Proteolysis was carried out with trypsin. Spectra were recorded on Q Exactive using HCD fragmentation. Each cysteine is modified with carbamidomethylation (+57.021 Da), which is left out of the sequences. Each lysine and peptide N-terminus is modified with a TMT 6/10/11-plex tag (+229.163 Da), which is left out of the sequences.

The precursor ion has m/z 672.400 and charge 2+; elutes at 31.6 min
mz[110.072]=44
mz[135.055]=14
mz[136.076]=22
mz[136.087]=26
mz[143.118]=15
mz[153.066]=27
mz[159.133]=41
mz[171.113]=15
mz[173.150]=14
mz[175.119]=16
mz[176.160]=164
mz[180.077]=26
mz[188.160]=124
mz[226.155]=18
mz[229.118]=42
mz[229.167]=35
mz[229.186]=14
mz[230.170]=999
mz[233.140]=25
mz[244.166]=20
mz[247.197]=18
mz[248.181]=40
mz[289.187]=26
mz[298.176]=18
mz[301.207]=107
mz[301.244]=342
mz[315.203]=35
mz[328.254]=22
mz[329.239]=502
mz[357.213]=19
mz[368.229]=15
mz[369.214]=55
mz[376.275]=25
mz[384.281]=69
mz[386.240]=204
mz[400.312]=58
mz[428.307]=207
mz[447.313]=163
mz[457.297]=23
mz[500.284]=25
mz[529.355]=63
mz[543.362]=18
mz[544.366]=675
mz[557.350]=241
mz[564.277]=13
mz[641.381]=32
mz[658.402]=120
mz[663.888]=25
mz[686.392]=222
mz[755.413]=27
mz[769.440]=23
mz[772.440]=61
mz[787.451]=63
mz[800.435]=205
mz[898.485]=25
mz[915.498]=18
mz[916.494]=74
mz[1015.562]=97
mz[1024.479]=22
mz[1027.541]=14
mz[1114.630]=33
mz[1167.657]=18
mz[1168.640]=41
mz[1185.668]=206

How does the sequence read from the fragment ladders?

Precursor record: m/z 672.400 | charge 2+ | neutral mass 1342.785 Da.

From a start of water plus a proton (19.018), the y ions read from the C-terminal end:
y2 447.313: +428.295 = a gap that fits A + K(+229.16) (order open)
y3 544.366: +97.053 = P
y5 787.451: +243.085 = a gap that fits D + Q, or E + N, or G + W (order open)
y6 916.494: +129.043 = E
y7 1015.562: +99.068 = V
Final y -> MH+: 328.23 = V with the terminal +229.16

b series, N-terminal end first, starting from the mass of a proton (1.007):
b1 329.239: +328.232 = V with the terminal +229.16
b2 428.307: +99.068 = V
b3 557.350: +129.043 = E
b4 686.392: +129.042 = E
b5 800.435: +114.043 = N
Delta mass, final b ion to full peptide (MH+ minus water): 525.35 = a stretch of undetermined residues

That gives VVEENP{428.295}; these steps do not settle the rest.

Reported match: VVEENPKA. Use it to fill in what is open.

428.295 = K[TMT6plex]A (calculated 428.295)
The peptide's calculated mass is 1342.786 Da.

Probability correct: 99%
Annotated peaks: 229.118 (internal-VE) | 230.170 (cleaved tag) | 301.244 (a1) | 329.239 (b1) | 400.312 (a2) | 428.307 (b2) | 447.313 (y2) | 529.355 (a3) | 544.366 (y3) | 557.350 (b3) | 641.381 (y4-NH3) | 658.402 (a4) | 663.888 (precursor-NH3++) | 686.392 (b4) | 769.440 (y5-H2O) | 772.440 (a5) | 787.451 (y5) | 800.435 (b5) | 898.485 (y6-H2O) | 916.494 (y6) | 1015.562 (y7)